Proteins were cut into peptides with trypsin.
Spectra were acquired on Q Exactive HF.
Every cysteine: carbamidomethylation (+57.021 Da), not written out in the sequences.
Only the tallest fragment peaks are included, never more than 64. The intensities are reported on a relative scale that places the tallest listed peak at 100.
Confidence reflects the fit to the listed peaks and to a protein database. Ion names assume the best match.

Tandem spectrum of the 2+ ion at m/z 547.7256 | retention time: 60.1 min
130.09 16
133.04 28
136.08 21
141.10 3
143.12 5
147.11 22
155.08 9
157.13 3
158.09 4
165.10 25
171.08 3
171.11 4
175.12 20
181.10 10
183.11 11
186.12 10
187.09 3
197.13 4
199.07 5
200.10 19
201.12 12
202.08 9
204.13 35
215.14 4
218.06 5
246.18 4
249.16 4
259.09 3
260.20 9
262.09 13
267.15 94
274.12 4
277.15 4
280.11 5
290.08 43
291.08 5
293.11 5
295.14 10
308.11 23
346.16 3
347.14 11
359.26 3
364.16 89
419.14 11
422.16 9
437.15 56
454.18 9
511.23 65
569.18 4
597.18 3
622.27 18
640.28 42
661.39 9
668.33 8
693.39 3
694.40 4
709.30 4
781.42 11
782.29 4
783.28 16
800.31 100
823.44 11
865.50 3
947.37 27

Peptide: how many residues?
A total of 8 residues.

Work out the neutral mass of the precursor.
From (m/z − 1.00728) × 2 we get 1093.437 Da.

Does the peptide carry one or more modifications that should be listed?
No, none to report.

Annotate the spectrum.
130.09 y1-NH3+
133.04 C(cam) immonium
147.11 y1+
186.12 y2-H2O+
204.13 y2+
218.06 CG internal
262.09 CE-CO internal
267.15 a2+
280.11 FC-CO internal
290.08 CE internal
295.14 b2+
308.11 FC internal
346.16 y3-H2O+
347.14 y3-NH3+
364.16 y3+
419.14 FCE-H2O internal
437.15 FCE internal
511.23 y4+
597.18 CEFC internal
622.27 y5-H2O+
640.28 y5+
782.29 y6-H2O+
783.28 y6-NH3+
800.31 y6+
947.37 y7+

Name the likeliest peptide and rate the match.
FFCEFCGK
Estimated probability: 99%

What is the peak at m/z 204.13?
What appears at m/z 204.13 is y2+, namely the last 2 residues (GK), charge 1+.